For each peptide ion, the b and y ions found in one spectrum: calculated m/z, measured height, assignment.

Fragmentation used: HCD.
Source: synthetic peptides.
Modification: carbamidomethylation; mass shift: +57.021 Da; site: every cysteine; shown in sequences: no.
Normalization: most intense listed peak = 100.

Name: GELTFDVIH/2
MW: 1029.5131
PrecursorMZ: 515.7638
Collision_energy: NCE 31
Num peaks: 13
156.077 100 y1
187.071 94 b2
269.161 53 y2
300.155 18 b3
315.666 2 y5^2
366.190 3 y6^2
368.229 16 y3
401.203 13 b4
422.732 2 y7^2
483.256 33 y4
630.325 69 y5
731.372 86 y6
844.456 27 y7

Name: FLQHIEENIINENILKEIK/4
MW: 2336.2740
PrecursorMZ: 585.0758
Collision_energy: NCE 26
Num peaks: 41
147.113 5 y1
260.197 15 y2
261.160 13 b2
384.706 6 b6^2
389.239 2 y3
405.243 4 y10^3
429.276 3 y7^2
442.938 3 y11^3
449.227 5 b7^2
493.798 4 y8^2
506.248 26 b8^2
517.334 3 y4
526.277 5 b4
550.819 37 y9^2
562.790 15 b9^2
604.675 1 y15^3
607.361 100 y10^2
619.332 2 b10^2
630.419 7 y5
639.361 3 b5
650.362 4 y16^3
663.903 17 y11^2
676.354 1 b11^2
693.048 20 y17^3
693.369 28 b17^3
720.925 15 y12^2
730.742 13 y18^3
731.063 21 b18^3
740.875 2 b12^2
743.503 3 y6
768.404 5 b6
785.446 10 y13^2
849.967 6 y14^2
857.545 4 y7
897.446 7 b7
906.509 2 y15^2
975.028 3 b16^2
986.588 2 y8
1011.489 29 b8
1100.631 5 y9
1124.573 10 b9

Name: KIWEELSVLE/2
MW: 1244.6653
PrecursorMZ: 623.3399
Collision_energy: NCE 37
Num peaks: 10
148.060 100 y1
242.186 4 b2
261.145 91 y2
428.266 8 b3
443.737 5 b7^2
557.308 12 b4
686.351 29 b5
799.435 23 b6
886.467 39 b7
985.535 24 b8